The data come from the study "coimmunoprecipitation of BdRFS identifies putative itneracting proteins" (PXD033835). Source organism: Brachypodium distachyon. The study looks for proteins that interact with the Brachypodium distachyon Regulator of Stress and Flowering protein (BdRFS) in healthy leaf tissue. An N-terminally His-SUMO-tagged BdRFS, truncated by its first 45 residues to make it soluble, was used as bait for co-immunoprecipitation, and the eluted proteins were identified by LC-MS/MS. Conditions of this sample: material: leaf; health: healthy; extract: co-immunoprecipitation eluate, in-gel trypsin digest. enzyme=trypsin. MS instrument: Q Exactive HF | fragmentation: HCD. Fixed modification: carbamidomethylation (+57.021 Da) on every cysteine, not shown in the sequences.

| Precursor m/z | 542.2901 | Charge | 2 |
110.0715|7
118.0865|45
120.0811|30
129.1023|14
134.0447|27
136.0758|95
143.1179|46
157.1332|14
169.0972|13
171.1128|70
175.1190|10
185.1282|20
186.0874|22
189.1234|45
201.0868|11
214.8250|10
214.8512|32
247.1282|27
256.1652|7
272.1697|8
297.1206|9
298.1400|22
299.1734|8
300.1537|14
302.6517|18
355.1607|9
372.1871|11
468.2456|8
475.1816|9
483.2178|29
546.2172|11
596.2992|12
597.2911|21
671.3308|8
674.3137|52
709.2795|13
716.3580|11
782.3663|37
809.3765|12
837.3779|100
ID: VAEPAEGQLAV (confidence 99%)
Calculated mass: 1082.5608 Da | Error: +4.5 ppm | Explained intensity: 37% | Bonds covered: 7 of 10 | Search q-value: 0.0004 | From protein: RuBisCO large subunit-binding protein subunit alpha, chloroplastic (LOC100846575, I1IW31) | Species: Brachypodium distachyon | Order taken from the database: V1-A2, P4-A5, G7-Q8
Explained peaks:
m/z 118.0865: y1
m/z 189.1234: y2
m/z 171.1128: b2
m/z 300.1537: b3
m/z 468.2456: b5
m/z 597.2911: b6
m/z 782.3663: b8
m/z 143.1179: a2
m/z 298.1400: internal-AEP
m/z 299.1734: internal-GQL
m/z 355.1607: internal-PAEG
m/z 483.2178: internal-PAEGQ